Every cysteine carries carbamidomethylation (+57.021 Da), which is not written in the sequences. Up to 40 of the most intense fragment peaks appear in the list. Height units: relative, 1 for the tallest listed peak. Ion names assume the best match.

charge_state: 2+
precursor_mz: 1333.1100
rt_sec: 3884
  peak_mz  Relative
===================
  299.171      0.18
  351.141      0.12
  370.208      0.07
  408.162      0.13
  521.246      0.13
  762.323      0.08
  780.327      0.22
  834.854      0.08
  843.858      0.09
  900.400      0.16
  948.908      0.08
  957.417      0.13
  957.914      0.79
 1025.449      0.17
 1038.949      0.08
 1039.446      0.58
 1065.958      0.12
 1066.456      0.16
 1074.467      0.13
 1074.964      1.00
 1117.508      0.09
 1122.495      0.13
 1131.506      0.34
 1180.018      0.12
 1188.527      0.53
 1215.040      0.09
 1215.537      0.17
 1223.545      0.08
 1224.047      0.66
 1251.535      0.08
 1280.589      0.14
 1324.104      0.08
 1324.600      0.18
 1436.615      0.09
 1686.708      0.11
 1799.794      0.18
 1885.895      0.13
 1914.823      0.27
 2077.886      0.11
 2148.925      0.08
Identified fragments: y17 at 1885.895, b3 at 351.141, b4 at 408.162, b5 at 521.246, b8 at 780.327, b11 at 1122.495, b12 at 1251.535, b14 at 1436.615, b15^2 at 762.323, b16 at 1686.708, b16^2 at 843.858, b17 at 1799.794, b17^2 at 900.400, b18 at 1914.823, b18^2 at 957.914, b19 at 2077.886, b19^2 at 1039.446, b20 at 2148.925, b20^2 at 1074.964, b21^2 at 1131.506, b22^2 at 1188.527, b23^2 at 1224.047, b24^2 at 1280.589, b16-18^2 at 834.854, b18-18^2 at 948.908, b20-18^2 at 1065.958, b20-17^2 at 1066.456, b22-17^2 at 1180.018, b23-18^2 at 1215.040, b23-17^2 at 1215.537, a12 at 1223.545, p-18^2 at 1324.104, p-17^2 at 1324.600, int(AIN) at 299.171, int(AINA) at 370.208
Candidate: [+27.9949]-ANHGLSGDARDEANSYLDYAINALS, 0.80
Measured neutral mass: 2664.205 Da

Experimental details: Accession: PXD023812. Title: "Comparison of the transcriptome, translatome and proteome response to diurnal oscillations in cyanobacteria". Sample source (organism): Synechocystis sp. PCC 6803 substr. GT-I. Experimental condition: strain: PCC 6803 substrain GT-I; material: cells; medium: BG-11; setting: turbidostat photobioreactor, artificial day-night light regime, 7% CO2. The protease here was trypsin. The peptide ions were fragmented by HCD; the mass spectrometer was Q Exactive HF.